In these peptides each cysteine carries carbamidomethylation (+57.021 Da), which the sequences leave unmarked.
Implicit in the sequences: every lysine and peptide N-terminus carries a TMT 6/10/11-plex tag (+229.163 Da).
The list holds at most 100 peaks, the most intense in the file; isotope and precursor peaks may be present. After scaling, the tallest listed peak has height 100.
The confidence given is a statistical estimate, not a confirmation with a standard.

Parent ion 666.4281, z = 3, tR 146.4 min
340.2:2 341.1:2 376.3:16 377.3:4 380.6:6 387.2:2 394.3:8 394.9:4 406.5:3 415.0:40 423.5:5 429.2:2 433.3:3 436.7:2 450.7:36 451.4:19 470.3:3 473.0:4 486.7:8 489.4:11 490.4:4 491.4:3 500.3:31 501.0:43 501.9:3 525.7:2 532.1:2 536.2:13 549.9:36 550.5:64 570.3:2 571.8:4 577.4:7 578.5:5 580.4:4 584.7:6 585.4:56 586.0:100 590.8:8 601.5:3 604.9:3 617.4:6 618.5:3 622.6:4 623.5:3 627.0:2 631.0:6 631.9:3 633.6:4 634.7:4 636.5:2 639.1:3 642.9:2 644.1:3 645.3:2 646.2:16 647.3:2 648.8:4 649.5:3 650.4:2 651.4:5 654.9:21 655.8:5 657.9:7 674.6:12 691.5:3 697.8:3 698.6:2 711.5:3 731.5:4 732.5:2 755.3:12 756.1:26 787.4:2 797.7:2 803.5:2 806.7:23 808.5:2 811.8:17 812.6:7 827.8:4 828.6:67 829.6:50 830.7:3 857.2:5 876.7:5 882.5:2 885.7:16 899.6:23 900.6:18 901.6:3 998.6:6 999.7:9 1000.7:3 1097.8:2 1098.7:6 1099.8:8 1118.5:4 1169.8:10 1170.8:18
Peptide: PLHPLLVVAPNQLK
Match confidence: 90%
Next best: GKSPAHLKDK (prob. 5%)
Different peptides fit this precursor.
Modifications: only the fixed ones; Elemental formula: C89[13C]8H163N21[15N]2O21; Monoisotopic mass: 1996.2603 Da; Precursor mass error: +1.1 ppm; Share of listed intensity explained: 32%; Backbone bonds with an ion: 9 of 13; Neutral mass: 1996.262 Da; Residues the ladder does not order: P1-H3, P4-L6
Marked peaks for the first candidate: 376.3 = y1, 377.3 = y1 isotope, 415.0 = y5++, 450.7 = b6++ or y6++, 489.4 = y2, 490.4 = y2 isotope, 577.4 = b3, 585.4 = b9++, 617.4 = y3, 731.5 = y4, 732.5 = y4 isotope, 755.3 = b12++, 811.8 = b13++, 828.6 = y5, 899.6 = y6, 998.6 = y7, 999.7 = b7, 1000.7 = b7 isotope, 1097.8 = y8, 1098.7 = b8, 1169.8 = b9

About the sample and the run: Sample from Homo sapiens. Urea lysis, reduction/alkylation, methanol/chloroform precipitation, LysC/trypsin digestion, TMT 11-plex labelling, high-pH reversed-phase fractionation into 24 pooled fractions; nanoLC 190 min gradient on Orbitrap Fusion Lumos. Peptides were produced with trypsin as the protease. Fragmentation: CID; instrument: Orbitrap Fusion Lumos. The fragment scans are low resolution (about ±0.5 m/z).